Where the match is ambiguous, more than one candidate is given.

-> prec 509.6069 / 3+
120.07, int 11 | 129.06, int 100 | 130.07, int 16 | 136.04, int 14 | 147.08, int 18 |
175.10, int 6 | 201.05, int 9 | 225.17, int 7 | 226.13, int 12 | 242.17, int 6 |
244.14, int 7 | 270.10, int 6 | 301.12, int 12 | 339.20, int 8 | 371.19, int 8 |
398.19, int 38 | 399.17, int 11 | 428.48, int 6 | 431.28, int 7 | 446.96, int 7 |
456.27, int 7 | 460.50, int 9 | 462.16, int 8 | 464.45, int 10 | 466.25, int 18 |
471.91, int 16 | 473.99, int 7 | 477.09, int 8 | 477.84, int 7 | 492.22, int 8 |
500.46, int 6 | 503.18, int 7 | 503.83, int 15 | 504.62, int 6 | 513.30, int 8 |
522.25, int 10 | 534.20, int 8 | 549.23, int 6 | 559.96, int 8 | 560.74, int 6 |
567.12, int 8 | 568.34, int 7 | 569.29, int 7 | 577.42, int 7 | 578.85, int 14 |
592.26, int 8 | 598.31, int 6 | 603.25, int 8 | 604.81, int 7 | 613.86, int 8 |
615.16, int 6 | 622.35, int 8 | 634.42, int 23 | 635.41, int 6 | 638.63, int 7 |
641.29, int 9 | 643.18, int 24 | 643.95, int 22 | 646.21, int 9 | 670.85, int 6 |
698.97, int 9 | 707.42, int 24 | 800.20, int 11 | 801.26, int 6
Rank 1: IKELDKGSEEPPGK
How sure: 0.98
Modifications: none | Theoretical neutral mass: 1525.7988 Da | Precursor error: +0.1 ppm | Explained intensity: 45% | Cleavages seen: 8 of 13 | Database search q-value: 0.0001 | Observed mass: 1525.799 Da | Residues the ladder does not order: D5-K6, G7-E10, P12-G13
Labelled peaks: 129.06 is y1-H2O, 147.08 is y1, 242.17 is b2, 301.12 is y3, 371.19 is b3, 398.19 is y4, 399.17 is y4 isotope, 503.83 is prec-H2O+++, 522.25 is y10++, 578.85 is y11++, 613.86 is b11++, 634.42 is y12-H2O++, 643.18 is y12++, 707.42 is y13++, 800.20 is y8, 801.26 is y8 isotope

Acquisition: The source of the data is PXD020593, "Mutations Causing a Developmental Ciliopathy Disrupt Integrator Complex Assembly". The study's record names Drosophila melanogaster and Homo sapiens. The sample: strain: S2. The protease here was trypsin. Analysis was carried out on Orbitrap Fusion. Fragment m/z values are accurate only to about 0.5.